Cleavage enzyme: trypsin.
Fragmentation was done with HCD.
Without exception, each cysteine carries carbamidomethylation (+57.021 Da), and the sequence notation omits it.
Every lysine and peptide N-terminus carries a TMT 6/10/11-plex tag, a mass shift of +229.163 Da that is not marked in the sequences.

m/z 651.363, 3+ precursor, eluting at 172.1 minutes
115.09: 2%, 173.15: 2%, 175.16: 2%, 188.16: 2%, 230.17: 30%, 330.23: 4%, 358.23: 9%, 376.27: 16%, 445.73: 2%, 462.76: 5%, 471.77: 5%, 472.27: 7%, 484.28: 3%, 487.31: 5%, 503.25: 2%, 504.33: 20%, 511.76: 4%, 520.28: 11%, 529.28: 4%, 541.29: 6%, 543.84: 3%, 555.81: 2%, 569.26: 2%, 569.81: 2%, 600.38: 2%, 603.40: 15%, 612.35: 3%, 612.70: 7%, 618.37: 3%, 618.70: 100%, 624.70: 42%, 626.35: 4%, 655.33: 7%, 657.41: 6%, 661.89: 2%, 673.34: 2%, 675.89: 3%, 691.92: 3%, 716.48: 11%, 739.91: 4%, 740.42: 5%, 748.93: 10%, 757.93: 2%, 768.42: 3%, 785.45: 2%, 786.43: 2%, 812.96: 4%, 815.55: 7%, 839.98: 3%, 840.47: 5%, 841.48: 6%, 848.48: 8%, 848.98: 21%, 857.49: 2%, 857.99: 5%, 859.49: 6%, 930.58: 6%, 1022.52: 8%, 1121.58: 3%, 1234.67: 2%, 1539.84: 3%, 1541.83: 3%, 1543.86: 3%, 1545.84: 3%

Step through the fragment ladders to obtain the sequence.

The precursor appears at m/z 651.363 with charge 3+; its neutral mass is 1951.067 Da.

Start at 19.018 (water plus a proton) and follow the y series from the C-terminus:
y1 376.27: +357.25 = K(+229.16)
y2 504.33: +128.06 = Q
y3 603.40: +99.07 = V
y4 716.48: +113.08 = L/I
y5 815.55: +99.07 = V
y6 930.58: +115.03 = D
What is left from the last y ion to MH+: 1021.49 = a gap of unknown composition

Take a proton (1.007) as the start and read the b series from the N-terminus:
b1 358.23: +357.22 = Q with the terminal +229.16
b2 472.27: +114.04 = N

Given the precursor mass, the b ion at 472.27 and the y ion at 930.58 break bonds that are 550.23 apart: a gap of unknown composition

Result: QN(550.23 Da)DVLVQK, incomplete where a mass is shown. Each L may be isoleucine.

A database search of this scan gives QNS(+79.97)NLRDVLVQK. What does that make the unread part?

550.23 = S(+79.97)NLR (calculated 550.226)
Peptide mass: 1951.066 Da (calculated).

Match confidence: very high, 99%
Fragment assignments: p-H3PO4+++ at 618.70, tag ion at 230.17, y2 at 504.33, y1 at 376.27, y3 at 603.40, b7-H3PO4++ at 520.28, y4 at 716.48, b1 at 358.23, b4-H3PO4 at 655.33, y5 at 815.55, b2 at 472.27, b3-H3PO4 at 541.29, y9++ at 657.41, y6 at 930.58, b11-H3PO4++ M+1 at 740.42, b6-H3PO4++ at 462.76, y2-NH3 at 487.31, a1 at 330.23, b9-H3PO4++ at 626.35, b11-H3PO4++ at 739.91, internal-LRDV at 484.28, b5-H3PO4 at 768.42, b10-H3PO4++ at 675.89, y10-H3PO4++ at 691.92, y7++ at 543.84, b7++ at 569.26, b8-H3PO4++ at 569.81, y8++ at 600.38